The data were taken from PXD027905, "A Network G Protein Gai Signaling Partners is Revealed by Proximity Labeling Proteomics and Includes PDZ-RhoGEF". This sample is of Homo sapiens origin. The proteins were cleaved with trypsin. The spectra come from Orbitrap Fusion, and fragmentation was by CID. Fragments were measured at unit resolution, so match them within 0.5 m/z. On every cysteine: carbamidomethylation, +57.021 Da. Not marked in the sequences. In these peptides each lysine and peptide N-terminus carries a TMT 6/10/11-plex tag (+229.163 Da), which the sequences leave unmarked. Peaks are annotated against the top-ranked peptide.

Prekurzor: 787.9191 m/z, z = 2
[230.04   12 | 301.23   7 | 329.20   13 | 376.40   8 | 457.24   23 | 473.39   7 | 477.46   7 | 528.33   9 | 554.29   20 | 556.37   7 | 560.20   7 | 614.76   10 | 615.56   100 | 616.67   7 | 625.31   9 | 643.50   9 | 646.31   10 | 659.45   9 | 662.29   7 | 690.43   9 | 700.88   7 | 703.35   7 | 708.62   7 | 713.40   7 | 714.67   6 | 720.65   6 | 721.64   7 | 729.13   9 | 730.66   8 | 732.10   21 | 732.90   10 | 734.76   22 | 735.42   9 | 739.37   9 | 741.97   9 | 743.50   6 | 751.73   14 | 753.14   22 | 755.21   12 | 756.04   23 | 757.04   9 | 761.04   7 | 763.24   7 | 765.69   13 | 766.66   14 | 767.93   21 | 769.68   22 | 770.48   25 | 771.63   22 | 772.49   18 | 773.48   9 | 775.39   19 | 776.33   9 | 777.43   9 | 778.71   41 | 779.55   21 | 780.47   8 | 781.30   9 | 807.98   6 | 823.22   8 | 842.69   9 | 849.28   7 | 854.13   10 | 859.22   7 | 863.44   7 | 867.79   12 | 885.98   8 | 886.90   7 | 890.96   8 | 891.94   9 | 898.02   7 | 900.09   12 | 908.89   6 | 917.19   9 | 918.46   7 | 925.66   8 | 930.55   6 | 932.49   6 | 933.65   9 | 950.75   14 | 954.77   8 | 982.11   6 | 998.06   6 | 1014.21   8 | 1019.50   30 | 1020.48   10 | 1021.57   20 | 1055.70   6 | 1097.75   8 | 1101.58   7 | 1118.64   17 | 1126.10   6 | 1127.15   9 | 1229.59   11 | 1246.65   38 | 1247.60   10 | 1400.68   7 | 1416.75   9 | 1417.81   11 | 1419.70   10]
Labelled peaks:
y6 554.29
y7 625.31
y10 1019.50
y12 1246.65
b3 556.37
b4 643.50
b7 1021.57
b12 1400.68
a1 301.23
a3 528.33
y3 or b1 329.20
y5 or b2 457.24
b8 or y11 1118.64
b10-NH3 or y12-NH3 1229.59
prec-H2O^2 778.71
y10 isotope 1020.48
y12 isotope 1247.60
First choice: VQVSFCAPGAPGR
Confidence in the match: secure
Mods: only the fixed ones
Elemental formula: C66[13C]4H112N19[15N]O19S
Precursor error: -0.1 ppm
Matched intensity: 23%
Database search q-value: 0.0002
Protein: Ribonucleoprotein PTB-binding 2 (RAVER2, Q9HCJ3)
Protein's organism: Homo sapiens
Order not shown by the fragments: Q2-V3, F5-C6, P8-G12